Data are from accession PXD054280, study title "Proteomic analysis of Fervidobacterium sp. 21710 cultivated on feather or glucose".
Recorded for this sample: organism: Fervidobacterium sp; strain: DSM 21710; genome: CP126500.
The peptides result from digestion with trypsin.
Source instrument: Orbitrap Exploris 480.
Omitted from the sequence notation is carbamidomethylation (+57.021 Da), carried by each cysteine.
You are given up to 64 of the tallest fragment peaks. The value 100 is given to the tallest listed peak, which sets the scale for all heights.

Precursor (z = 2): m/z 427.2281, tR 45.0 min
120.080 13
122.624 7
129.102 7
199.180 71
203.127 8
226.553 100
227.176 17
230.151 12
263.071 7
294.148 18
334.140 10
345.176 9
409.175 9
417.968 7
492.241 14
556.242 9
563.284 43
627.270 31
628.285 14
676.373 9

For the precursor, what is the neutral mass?
Neutral mass: 852.442 Da; formula: (m/z − 1.00728) × 2.

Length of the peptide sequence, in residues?
Residues: 7.

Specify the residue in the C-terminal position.
Lysine (K).

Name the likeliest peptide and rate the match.
LLAFDM[Oxidation]K (0.99)

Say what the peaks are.
120.08 imm(F); 129.10 y1-H2O; 199.18 a2; 227.18 b2; 230.15 y2-CH4SO; 263.07 internal-DM[Oxidation]; 294.15 y2; 334.14 internal-AFD; 345.18 y3-CH4SO; 409.18 y3; 492.24 y4-CH4SO; 556.24 y4; 563.28 y5-CH4SO

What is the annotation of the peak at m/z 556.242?
The signal at m/z 556.242 is annotated y4: the last 4 residues (FDMK), charge 1+.

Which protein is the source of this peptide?
3-phosphoglycerate dehydrogenase (ENT72_04320, A0A172T2Z7, Fervidobacterium pennivorans), residues 158 to 164 (not unique: other genes encoding it, 1).

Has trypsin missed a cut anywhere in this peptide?
None.